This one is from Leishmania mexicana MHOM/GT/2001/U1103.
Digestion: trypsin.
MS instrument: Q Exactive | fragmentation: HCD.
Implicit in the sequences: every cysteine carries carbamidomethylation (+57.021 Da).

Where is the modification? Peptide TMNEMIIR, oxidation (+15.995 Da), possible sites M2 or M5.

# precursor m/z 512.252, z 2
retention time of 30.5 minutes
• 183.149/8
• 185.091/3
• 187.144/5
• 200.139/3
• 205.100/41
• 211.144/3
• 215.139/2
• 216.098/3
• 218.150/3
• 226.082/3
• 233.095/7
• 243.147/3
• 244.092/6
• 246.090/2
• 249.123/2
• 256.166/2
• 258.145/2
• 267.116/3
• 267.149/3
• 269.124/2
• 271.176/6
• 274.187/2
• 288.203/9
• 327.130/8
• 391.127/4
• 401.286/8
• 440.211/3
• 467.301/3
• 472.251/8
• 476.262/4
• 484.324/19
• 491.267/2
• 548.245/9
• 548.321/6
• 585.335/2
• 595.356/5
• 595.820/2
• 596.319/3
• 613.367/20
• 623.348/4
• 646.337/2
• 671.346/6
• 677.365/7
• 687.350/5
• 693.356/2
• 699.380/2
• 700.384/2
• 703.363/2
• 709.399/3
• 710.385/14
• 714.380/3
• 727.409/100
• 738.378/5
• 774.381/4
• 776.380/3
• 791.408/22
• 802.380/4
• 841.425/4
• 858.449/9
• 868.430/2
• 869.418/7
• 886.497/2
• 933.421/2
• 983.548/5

The modification is assigned to M5: TMNEM(+15.99)IIR. Judged by b(2) at 233.095, y(5) at 677.365 and y(6) at 791.408, the fit is to M5 and not to M2.

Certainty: 99%
Marked peaks: a(2) at 205.100, b(2) at 233.095, y(2)-NH3 at 271.176, y(2) at 288.203, int. NEM(+15.99) at 391.127, y(3) at 401.286, y(4)-CH4SO at 484.324, y(4) at 548.321, y(5)-CH4SO at 613.367, y(5) at 677.365, y(6)-CH4SO at 727.409, y(6)-NH3 at 774.381, y(6) at 791.408, y(7)-CH4SO at 858.449